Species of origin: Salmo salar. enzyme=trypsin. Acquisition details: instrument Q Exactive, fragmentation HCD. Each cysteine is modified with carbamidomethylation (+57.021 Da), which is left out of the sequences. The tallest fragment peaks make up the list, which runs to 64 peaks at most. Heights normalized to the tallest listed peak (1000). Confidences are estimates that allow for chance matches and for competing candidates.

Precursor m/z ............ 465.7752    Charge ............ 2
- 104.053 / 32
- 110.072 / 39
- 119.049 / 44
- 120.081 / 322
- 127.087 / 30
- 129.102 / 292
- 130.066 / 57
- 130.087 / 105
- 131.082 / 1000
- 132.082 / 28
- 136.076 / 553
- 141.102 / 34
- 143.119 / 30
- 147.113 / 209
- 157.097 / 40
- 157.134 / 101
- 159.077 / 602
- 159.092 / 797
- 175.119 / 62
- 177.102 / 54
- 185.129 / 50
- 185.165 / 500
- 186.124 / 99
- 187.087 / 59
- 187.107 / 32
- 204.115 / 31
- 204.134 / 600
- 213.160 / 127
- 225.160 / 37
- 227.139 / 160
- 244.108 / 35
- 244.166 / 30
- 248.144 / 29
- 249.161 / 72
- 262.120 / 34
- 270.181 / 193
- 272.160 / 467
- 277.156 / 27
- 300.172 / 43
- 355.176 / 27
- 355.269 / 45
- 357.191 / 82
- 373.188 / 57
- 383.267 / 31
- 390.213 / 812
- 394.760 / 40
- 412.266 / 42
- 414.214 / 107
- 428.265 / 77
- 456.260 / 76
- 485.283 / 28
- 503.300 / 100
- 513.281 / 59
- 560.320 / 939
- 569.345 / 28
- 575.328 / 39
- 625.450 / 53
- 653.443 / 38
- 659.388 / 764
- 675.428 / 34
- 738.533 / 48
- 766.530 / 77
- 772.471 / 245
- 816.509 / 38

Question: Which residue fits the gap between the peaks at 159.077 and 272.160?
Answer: Here the gap is 113.083, a match for leucine or isoleucine (L/I) with its residue mass of 113.084.

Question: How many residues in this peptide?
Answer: The peptide is 9 residues long.

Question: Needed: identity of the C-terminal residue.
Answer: Lysine [K].

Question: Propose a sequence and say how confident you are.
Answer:
1. SAIVGLWGK [confident]

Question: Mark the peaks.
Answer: 147.113 (y1 +K), 204.134 (y2 +G), 390.213 (y3 +W), 503.300 (y4 +L), 560.320 (y5 +G), 659.388 (y6 +V), 772.471 (y7 +I), 159.077 (b2 +SA), 272.160 (b3 +I), 129.102 (y1-H2O), 130.087 (y1-NH3), 186.124 (y2-H2O), 187.107 (y2-NH3), 373.188 (y3-NH3), 131.082 (a2), 244.166 (a3), 157.097 (VG internal), 157.134 (AI-CO internal), 185.129 (AI internal), 185.165 (IV-CO internal), 213.160 (IV internal), 244.108 (WG internal), 270.181 (IVG internal), 300.172 (LW internal), 357.191 (GLW internal), 383.267 (IVGL internal), 414.214 (GLWG internal), 456.260 (VGLW internal), 159.092 (imm. W)

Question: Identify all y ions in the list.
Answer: y1, y2, y3, y4, y5, y6 and y7.

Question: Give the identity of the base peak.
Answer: Ion: a2. m/z: 131.082. Corresponds to the first 2 residues (SA), charge 1+, minus CO.

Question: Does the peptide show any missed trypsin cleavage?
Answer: There are none.